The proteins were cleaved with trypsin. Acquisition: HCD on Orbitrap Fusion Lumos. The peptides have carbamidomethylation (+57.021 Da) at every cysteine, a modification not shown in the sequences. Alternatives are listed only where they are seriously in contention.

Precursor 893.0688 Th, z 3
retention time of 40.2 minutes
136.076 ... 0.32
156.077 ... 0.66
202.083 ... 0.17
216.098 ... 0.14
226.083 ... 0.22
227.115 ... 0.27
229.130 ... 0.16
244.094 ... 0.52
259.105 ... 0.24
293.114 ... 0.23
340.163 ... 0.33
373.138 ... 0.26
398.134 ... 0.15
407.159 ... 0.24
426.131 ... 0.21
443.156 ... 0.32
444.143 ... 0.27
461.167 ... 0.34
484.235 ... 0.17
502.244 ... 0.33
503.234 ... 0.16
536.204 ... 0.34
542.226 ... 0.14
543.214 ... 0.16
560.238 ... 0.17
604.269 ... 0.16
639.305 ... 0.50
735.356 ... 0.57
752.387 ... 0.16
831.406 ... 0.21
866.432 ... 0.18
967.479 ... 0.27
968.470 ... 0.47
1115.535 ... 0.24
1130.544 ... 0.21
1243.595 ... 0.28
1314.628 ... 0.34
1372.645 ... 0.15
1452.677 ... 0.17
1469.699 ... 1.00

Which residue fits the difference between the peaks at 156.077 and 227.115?
The difference is 71.038, which corresponds to alanine (A), residue mass 71.037.

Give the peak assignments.
156.077 y1, 227.115 y2, 502.244 y4, 639.305 y5, 752.387 y6, 866.432 y7, 967.479 y8, 1130.544 y9, 1372.645 y12, 1469.699 y13, 735.356 y13^2, 259.105 b3, 461.167 b5, 560.238 b6, 484.235 y4-H2O, 1452.677 y13-NH3, 443.156 b5-H2O, 444.143 b5-NH3, 542.226 b6-H2O, 543.214 b6-NH3, 202.083 internal NS, 216.098 internal TN, 226.083 internal EN-H2O, 244.094 internal EN, 293.114 internal YE, 340.163 internal PGGQ, 373.138 internal ENE, 407.159 internal YEN, 536.204 internal YENE, 136.076 imm. Y

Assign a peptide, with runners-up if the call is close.
SGNSDVYENEIPGGQYTNLHFQAH [high, 99%]

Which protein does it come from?
Pyruvate carboxylase, mitochondrial (Pc, Q05920), residues 856 to 879; number of other genes with the same peptide: 1.

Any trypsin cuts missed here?
No, none.

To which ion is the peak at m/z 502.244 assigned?
m/z 502.244 is identified as y4, representing the last 4 residues (FQAH), charge 1+.

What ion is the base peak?
At m/z 1469.699 the ion is y13, which denotes the last 13 residues (PGGQYTNLHFQAH), charge 1+.